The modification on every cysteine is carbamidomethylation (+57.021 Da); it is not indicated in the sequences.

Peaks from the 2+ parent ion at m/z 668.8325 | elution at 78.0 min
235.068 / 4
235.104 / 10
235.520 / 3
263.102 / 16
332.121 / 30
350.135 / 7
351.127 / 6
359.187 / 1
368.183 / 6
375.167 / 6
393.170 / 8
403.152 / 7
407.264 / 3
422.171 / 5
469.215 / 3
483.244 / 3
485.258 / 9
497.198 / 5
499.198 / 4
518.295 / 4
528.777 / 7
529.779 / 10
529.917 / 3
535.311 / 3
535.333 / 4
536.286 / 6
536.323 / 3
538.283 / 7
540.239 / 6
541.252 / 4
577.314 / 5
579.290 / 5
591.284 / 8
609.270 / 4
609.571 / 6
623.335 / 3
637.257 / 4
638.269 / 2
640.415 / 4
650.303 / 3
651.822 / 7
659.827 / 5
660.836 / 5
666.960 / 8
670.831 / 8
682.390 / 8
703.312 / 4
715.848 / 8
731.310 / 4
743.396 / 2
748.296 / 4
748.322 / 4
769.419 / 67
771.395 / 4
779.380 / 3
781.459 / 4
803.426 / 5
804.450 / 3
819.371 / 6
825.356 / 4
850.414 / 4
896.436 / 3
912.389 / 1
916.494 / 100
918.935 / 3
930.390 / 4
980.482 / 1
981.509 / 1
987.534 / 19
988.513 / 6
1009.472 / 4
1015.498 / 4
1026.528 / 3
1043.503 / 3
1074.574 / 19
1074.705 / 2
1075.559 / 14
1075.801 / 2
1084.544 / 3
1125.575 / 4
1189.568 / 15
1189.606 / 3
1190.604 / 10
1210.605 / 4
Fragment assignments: 407.264 y3; 535.333 y4; 682.390 y5; 769.419 y6; 916.494 y7; 987.534 y8; 1074.574 y9; 1189.606 y10; 263.102 b2; 350.135 b3; 930.390 b8; 1043.503 b9; 518.295 y4-NH3; 485.258 y8-H2O^2; 528.777 y9-H2O^2; 332.121 b3-H2O; 637.257 b6-H2O; 912.389 b8-H2O; 235.104 a2; 659.827 precursor-H2O^2; 536.286 FQLF internal
Best candidate: FDSAFSFQLFK
Confidence in the match: 99%
Modified residues: none
Elemental formula: C66H89N13O17
Calculated mass: 1335.6499 Da
Precursor mass error: +0.4 ppm
Share of listed intensity explained: 52%
Cleavages seen: 9 of 10
Species: Flavobacterium johnsoniae
Measured neutral mass: 1335.650 Da
Residues whose order the peaks leave open: F10-K11

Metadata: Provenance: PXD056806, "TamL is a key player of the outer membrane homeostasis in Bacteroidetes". The sample originates from Flavobacterium johnsoniae. Conditions of this sample: medium: CYE medium. The sample was digested using trypsin. MS instrument: timsTOF Pro.